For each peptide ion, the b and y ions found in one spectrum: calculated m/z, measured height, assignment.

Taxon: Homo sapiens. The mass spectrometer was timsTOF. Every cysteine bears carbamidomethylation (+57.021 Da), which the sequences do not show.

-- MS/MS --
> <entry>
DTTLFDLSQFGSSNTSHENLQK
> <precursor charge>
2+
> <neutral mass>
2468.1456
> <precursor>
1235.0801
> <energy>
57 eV
M/Z|intensity|ion
318.130|0.548|b3
431.214|1.000|b4
502.298|0.430|y4
578.282|0.400|b5
631.341|0.541|y5
693.309|0.496|b6
768.400|0.652|y6
806.393|0.437|b7
855.432|0.726|y7
1021.484|0.289|b9
1070.522|0.563|y9
1157.555|0.215|y10
1301.608|0.067|y12
1576.735|0.193|y14
1663.767|0.422|y15

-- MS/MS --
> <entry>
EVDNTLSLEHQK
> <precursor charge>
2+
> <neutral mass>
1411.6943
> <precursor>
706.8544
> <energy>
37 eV
M/Z|intensity|ion
275.171|0.860|y2
412.230|0.658|y3
458.188|0.211|b4
541.273|0.614|y4
559.236|1.000|b5
654.357|0.211|y5
672.320|0.597|b6
741.389|0.640|y6
854.473|0.395|y7
955.521|0.096|y8
1069.564|0.658|y9
1138.537|0.474|b10
1184.591|0.588|y10

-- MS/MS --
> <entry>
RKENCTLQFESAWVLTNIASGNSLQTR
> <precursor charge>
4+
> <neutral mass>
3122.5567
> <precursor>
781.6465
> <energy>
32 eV
M/Z|intensity|ion
276.167|0.615|y2
404.225|0.503|y3
467.241|1.000|y9++
517.309|0.497|y4
580.805|0.749|y11++
589.293|0.464|b9++
604.341|0.335|y5
631.328|0.480|y12++
718.384|0.268|y6
732.849|0.687|b12++
775.406|0.743|y7
825.888|0.682|b13++
862.438|0.615|y8
875.422|0.564|b14++
931.965|0.385|b15++
933.475|0.291|y9
974.000|0.285|y18++
982.488|0.553|b16++
1039.510|0.346|b17++
1046.559|0.173|y10
1096.052|0.279|b18++